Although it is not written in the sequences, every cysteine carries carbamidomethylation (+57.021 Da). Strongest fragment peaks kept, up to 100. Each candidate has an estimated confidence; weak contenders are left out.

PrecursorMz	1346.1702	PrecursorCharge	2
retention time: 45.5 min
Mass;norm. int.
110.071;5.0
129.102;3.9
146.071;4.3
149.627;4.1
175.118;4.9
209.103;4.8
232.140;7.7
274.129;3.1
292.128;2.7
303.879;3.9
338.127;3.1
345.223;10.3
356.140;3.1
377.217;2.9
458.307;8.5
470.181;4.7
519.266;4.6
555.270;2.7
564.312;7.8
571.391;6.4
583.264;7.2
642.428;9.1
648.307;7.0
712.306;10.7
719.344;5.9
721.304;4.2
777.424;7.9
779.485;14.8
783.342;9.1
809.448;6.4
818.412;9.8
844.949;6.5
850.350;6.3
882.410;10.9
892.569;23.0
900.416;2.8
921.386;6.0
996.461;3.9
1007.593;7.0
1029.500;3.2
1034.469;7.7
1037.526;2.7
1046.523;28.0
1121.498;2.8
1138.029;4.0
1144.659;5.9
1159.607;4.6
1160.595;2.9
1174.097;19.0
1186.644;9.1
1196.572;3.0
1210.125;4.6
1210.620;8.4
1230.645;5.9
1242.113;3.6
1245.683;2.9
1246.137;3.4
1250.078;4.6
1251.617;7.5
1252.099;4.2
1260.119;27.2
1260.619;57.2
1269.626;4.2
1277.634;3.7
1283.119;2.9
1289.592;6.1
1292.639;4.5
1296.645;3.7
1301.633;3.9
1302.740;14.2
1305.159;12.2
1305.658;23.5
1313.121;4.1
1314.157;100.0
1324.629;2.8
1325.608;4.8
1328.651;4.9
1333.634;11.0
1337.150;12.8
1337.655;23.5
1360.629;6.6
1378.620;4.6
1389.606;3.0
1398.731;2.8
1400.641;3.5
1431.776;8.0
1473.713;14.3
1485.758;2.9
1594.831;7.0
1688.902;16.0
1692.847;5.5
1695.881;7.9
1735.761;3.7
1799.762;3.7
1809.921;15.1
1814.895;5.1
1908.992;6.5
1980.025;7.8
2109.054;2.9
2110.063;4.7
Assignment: HAM[Oxidation]NLEAVNTYEGTHDIHALILGR
Certainty: very high, 99%
Modifications: oxidation on M3
Chemical formula: C116H183N35O37S
Theoretical neutral mass: 2690.3235 Da
Mass error: +0.9 ppm
Bond coverage: 22 of 23
Taxon: Homo sapiens
Precursor neutral mass: 2690.326 Da
Interpreted peaks: [(110.071, "imm. H"), (175.118, "y1+"), (209.103, "b2+"), (232.140, "y2+"), (338.127, "b3-H2O+"), (345.223, "y3+"), (356.140, "b3+"), (458.307, "y4+"), (470.181, "b4+"), (519.266, "b5-CH4SO+"), (555.270, "a5+"), (571.391, "y5+"), (583.264, "b5+"), (642.428, "y6+"), (648.307, "b6-CH4SO+"), (712.306, "b6+"), (719.344, "b7-CH4SO+"), (779.485, "y7+"), (783.342, "b7+"), (818.412, "b8-CH4SO+"), (882.410, "b8+"), (892.569, "y8+"), (996.461, "b9+"), (1007.593, "y9+"), (1046.523, "y19-NH3++"), (1144.659, "y10+"), (1159.607, "y21-H2O++"), (1196.572, "b11-CH4SO+"), (1210.125, "y22-CH4SO++"), (1210.620, "y22-CH4SO++ isotope"), (1242.113, "y22++"), (1277.634, "y23++"), (1325.608, "b12-CH4SO+"), (1337.150, "prec-H2O++"), (1337.655, "prec-NH3++"), (1389.606, "b12+"), (1431.776, "y13+"), (1594.831, "y14+"), (1695.881, "y15+"), (1735.761, "b16-CH4SO+"), (1799.762, "b16+"), (1809.921, "y16+"), (1908.992, "y17+"), (1980.025, "y18+"), (2109.054, "y19+"), (2110.063, "y19+ isotope")]

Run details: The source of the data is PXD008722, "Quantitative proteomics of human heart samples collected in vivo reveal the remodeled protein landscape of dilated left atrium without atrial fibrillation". Sampled organism(s): Homo sapiens. Recorded for this sample: material: right atrium biopsy; clinical group: mitral valve regurgitation; fraction: 12. Proteolysis: trypsin. The peptide ions were fragmented by HCD; the mass spectrometer was Q Exactive.